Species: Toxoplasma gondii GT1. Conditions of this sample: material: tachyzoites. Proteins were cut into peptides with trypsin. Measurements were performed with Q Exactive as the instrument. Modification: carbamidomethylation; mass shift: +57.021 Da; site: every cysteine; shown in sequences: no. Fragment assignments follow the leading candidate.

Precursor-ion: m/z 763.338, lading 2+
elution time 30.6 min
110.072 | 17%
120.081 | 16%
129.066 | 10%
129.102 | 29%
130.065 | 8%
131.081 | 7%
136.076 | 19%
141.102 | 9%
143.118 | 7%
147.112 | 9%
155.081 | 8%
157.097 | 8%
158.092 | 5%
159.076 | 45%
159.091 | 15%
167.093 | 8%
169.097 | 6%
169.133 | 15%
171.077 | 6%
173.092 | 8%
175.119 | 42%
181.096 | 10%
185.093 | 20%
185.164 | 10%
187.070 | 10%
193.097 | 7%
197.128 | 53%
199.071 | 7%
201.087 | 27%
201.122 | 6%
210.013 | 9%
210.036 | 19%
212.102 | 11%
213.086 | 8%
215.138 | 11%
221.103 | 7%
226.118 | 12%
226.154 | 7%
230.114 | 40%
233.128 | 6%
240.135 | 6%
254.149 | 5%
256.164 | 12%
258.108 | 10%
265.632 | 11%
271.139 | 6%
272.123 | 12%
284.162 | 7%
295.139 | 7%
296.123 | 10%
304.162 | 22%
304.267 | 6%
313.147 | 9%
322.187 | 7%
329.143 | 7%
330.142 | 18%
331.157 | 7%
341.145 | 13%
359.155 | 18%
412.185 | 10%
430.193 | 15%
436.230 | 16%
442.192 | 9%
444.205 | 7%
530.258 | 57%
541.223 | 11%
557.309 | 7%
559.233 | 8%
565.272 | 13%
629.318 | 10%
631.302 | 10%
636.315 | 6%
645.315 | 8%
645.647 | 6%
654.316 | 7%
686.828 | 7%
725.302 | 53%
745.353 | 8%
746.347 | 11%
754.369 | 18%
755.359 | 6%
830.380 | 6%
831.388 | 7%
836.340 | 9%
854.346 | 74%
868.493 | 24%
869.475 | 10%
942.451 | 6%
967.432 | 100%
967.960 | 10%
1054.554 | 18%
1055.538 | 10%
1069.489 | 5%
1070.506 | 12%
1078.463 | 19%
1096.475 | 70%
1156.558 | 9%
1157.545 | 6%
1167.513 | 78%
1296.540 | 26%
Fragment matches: 175.119 is y1+ | 322.187 is y2+ | 436.230 is y3+ | 565.272 is y4+ | 725.302 is y5+ | 854.346 is y6+ | 967.432 is y7+ | 1096.475 is y8+ | 1167.513 is y9+ | 1296.540 is y10+ | 159.076 is b2+ | 230.114 is b3+ | 359.155 is b4+ | 430.193 is b5+ | 559.233 is b6+ | 158.092 is y1-NH3+ | 836.340 is y6-H2O+ | 1078.463 is y8-H2O+ | 212.102 is b3-H2O+ | 341.145 is b4-H2O+ | 412.185 is b5-H2O+ | 541.223 is b6-H2O+ | 654.316 is b7-H2O+ | 131.081 is a2+ | 129.066 is internal-GA | 173.092 is internal-AE-CO | 201.087 is internal-AE | 258.108 is internal-GAE | 272.123 is internal-AEA | 329.143 is internal-GAEA | 120.081 is immonium F
Candidate peptides:
  TGAEAELECENFR (0.99)
Elemental formula: C62H96N18O25S | Monoisotopic mass: 1524.6515 Da | Matched intensity: 50% | Bonds covered: 11 of 12 | Protein match: Selenide, water dikinase (TGGT1_280560, S7UU79) | Position in protein: 439-451 | Organism: Toxoplasma gondii | Measured neutral mass: 1524.661 Da